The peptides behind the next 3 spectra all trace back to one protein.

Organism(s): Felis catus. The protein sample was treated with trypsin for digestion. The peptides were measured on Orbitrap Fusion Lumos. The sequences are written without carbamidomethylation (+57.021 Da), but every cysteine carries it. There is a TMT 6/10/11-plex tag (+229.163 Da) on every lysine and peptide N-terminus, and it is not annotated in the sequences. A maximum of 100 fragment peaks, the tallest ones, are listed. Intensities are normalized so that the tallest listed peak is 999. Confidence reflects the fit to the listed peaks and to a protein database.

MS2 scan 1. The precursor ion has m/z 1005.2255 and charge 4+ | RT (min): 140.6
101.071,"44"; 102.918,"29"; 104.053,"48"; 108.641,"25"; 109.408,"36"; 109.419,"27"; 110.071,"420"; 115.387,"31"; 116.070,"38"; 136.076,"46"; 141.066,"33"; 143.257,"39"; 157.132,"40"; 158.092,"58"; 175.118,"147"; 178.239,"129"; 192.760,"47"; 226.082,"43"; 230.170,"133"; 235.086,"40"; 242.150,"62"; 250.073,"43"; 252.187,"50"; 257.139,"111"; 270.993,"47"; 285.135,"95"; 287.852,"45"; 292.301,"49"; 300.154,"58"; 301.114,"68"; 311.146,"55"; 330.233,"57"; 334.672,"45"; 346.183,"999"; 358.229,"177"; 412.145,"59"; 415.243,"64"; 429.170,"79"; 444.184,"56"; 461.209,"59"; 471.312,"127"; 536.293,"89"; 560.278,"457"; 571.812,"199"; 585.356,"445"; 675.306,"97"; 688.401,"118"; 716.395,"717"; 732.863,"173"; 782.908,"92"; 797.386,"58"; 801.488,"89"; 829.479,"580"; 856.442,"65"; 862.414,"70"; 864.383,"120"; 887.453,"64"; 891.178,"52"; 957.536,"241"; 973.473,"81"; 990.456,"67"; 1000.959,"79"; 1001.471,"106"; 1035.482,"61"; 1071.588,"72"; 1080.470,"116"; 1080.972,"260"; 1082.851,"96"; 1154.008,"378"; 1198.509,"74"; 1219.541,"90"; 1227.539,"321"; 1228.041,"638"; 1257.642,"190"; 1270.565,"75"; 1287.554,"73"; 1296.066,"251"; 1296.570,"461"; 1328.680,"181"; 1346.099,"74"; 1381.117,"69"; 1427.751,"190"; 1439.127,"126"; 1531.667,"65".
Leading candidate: QLNMIQNADAVHFFCNYEESRGNYLVDVDGNR
Posterior probability: 0.99
Labelled peaks: immonium Q 101.071; immonium M 104.053; immonium H 110.071; immonium Y 136.076; y1-NH3 158.092; y1 175.118; tag ion 230.170; int IQ 242.150; int HF-CO 257.139; int HF 285.135; int NAD 301.114; a1 330.233; y3 346.183; b1 358.229; int QNAD 429.170; y4-NH3 444.184; y4 461.209; b2 471.312; y5 560.278; b3 585.356; y6 675.306; a4 688.401; b4 716.395; y13++ 732.863; b12++ 782.908; y14++ 797.386; a5 801.488; b5 829.479; b13++ 856.442; y21+++ 864.383; y8 887.453; b6 957.536; p-NH3++++ 1000.959; b15-NH3++ 1001.471; b7 1071.588; y18++ 1080.470; y18++ isotope 1080.972; y19++ 1154.008; y20++ 1227.539; y20++ isotope 1228.041; b9 1257.642; y21-NH3++ 1287.554; y21++ 1296.066; y21++ isotope 1296.570; b10 1328.680; y23++ 1381.117; b11 1427.751

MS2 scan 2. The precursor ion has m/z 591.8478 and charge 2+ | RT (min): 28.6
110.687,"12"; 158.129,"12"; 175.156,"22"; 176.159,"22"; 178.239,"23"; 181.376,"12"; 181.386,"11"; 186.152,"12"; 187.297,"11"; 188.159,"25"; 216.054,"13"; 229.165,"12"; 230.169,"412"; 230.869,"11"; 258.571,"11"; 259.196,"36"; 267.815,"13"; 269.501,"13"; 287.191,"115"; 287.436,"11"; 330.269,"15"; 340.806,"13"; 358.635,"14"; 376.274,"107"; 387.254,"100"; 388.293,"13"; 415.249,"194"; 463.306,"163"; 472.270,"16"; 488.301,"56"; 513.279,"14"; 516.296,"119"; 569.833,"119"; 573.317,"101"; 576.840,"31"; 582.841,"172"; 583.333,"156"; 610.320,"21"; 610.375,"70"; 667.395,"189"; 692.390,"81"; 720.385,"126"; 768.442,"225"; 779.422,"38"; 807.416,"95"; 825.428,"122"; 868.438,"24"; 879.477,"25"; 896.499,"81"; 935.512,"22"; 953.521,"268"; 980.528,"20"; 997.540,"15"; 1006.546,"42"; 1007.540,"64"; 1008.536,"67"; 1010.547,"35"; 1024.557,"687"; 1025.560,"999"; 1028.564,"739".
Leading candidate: GQTGFSK
Posterior probability: 0.99
Labelled peaks: tag ion 230.169; a1 259.196; b1 287.191; y1 376.274; a2 387.254; b2 415.249; y2 463.306; a3 488.301; b3 516.296; b4 573.317; p-H2O++ 582.841; p-NH3++ 583.333; y3 610.375; y4 667.395; a5 692.390; b5 720.385; y5 768.442; a6 779.422; b6 807.416; y6-NH3 879.477; y6 896.499

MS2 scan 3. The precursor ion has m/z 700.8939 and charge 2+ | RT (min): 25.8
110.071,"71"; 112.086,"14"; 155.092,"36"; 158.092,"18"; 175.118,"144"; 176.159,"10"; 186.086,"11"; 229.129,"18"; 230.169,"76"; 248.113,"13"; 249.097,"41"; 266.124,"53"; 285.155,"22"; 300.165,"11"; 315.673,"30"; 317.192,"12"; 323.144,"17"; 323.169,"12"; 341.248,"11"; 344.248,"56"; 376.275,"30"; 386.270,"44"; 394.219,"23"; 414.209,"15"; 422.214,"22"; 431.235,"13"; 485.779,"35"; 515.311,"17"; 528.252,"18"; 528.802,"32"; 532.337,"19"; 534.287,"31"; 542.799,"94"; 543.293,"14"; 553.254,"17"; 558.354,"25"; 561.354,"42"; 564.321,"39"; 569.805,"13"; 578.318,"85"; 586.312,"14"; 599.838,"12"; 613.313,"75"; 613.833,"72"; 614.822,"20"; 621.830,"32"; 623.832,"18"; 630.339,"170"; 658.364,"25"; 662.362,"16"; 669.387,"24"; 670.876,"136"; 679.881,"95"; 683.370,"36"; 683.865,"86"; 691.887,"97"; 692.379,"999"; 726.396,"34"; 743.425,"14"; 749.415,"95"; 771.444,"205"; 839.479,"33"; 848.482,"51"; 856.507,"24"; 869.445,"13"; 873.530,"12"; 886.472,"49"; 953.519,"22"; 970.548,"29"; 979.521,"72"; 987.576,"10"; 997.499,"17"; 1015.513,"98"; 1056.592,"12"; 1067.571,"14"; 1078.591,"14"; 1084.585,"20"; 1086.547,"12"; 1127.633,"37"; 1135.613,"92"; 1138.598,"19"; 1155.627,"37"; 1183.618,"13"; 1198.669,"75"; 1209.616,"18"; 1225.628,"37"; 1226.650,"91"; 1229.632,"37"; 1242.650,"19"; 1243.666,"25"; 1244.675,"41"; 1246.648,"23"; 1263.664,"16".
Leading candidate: REDLLNNAAR
Posterior probability: 0.99
Labelled peaks: immonium R-NH3 112.086; y1-NH3 158.092; y1 175.118; int NA 186.086; y2-NH3 229.129; tag ion 230.169; y3-NH3 300.165; y3 317.192; b1 386.270; y4-NH3 414.209; y4 431.235; b6++ 485.779; b2 515.311; y5-NH3 528.252; b7-NH3++ 534.287; b7++ 542.799; b8-NH3++ 569.805; b8++ 578.318; b3-NH3 613.313; b9++ 613.833; b3 630.339; y6 658.364; p-H2O++ 691.887; p-NH3++ 692.379; b4-NH3 726.396; b4 743.425; y7 771.444; b5-NH3 839.479; b5 856.507; y8-NH3 869.445; y8 886.472; b6-NH3 953.519; b6 970.548; y9-H2O 997.499; y9 1015.513; a7 1056.592; b7-NH3 1067.571; b7 1084.585; a8 1127.633; b8-NH3 1138.598; b8 1155.627

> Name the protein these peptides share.
4-aminobutyrate aminotransferase, mitochondrial (ABAT, A0ABI7WPM3).

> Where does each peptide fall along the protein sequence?
QLNMIQNADAVHFFCNYEESRGNYLVDVDGNR (61-92), GQTGFSK (185-191), REDLLNNAAR (401-410).

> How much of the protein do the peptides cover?
The sequence coverage is 49 of 584 residues, equal to 8%.